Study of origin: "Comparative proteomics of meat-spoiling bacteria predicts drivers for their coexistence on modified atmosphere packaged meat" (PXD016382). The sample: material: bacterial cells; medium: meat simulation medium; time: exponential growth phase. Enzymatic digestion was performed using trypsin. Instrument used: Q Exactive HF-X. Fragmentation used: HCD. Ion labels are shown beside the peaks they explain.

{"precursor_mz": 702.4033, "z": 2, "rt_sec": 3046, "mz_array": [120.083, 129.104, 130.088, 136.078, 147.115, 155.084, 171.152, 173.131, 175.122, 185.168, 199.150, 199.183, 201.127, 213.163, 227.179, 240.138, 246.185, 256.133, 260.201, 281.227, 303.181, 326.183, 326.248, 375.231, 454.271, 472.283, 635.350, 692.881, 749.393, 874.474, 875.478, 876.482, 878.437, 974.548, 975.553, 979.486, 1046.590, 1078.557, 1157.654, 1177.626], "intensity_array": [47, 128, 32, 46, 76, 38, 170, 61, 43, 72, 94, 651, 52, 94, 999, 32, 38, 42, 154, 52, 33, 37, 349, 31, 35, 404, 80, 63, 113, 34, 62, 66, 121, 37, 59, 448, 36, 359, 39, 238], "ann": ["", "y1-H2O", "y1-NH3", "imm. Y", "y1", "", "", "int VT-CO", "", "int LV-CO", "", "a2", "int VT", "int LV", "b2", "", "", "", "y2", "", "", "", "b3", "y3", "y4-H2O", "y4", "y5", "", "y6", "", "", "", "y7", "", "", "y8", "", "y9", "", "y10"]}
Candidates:
* LLVVTENYPDLK (99%)
Precursor mass error: +15.1 ppm
Intensity explained: 82%
Protein match: LemA family protein (lemA, A0A1D2KQS5)
Taxon: Brochothrix thermosphacta
Precursor neutral mass: 1402.792 Da
Residues the ladder does not order: none